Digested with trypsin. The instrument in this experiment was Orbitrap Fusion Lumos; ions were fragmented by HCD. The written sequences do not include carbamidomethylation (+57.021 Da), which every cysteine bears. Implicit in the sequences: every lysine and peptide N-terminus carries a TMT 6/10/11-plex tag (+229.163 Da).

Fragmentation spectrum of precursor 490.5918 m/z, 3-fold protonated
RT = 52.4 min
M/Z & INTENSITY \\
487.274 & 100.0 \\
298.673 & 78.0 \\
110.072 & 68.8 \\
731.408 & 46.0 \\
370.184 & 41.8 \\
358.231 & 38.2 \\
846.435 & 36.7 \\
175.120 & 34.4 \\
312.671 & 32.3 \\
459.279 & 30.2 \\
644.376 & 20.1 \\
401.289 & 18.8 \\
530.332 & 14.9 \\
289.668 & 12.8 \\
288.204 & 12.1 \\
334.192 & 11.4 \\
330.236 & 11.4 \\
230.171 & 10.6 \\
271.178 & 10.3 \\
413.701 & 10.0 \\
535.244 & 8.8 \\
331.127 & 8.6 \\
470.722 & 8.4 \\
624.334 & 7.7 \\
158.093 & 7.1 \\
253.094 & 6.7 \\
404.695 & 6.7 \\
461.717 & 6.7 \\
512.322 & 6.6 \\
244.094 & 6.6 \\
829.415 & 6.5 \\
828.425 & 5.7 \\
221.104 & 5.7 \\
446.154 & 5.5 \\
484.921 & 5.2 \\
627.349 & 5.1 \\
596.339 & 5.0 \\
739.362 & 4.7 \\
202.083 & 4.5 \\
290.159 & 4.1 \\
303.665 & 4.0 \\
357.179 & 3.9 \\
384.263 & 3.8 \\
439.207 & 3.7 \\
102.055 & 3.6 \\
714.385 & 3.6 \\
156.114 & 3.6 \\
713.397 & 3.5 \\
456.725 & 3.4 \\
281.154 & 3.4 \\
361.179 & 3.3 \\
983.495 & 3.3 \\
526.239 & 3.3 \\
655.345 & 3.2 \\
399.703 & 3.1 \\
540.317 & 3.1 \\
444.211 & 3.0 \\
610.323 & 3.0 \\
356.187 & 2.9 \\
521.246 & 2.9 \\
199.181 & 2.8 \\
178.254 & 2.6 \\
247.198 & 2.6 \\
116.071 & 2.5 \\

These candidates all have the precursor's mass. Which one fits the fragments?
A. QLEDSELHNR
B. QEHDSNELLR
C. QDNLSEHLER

Choice B, QEHDSNELLR.

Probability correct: 99%
Interpreted peaks: 175.120 y1, 288.204 y2, 401.289 y3, 530.332 y4, 644.376 y5, 731.408 y6, 846.435 y7, 983.495 y8, 358.231 b1, 487.274 b2, 624.334 b3, 312.671 b3(2+), 739.362 b4, 370.184 b4(2+), 413.701 b5(2+), 470.722 b6(2+), 535.244 b7(2+), 158.093 y1-NH3, 271.178 y2-NH3, 384.263 y3-NH3, 512.322 y4-H2O, 627.349 y5-NH3, 713.397 y6-H2O, 714.385 y6-NH3, 828.425 y7-H2O, 829.415 y7-NH3, 303.665 b3-H2O(2+), 361.179 b4-H2O(2+), 404.695 b5-H2O(2+), 461.717 b6-H2O(2+), 526.239 b7-H2O(2+), 330.236 a1, 459.279 a2, 596.339 a3, 484.921 parent-NH3(3+), 202.083 int SN, 244.094 int NE, 253.094 int HD, 331.127 int SNE, 357.179 int NEL, 444.211 int SNEL, 446.154 int DSNE, 102.055 immonium E, 110.072 immonium H, 230.171 intact tag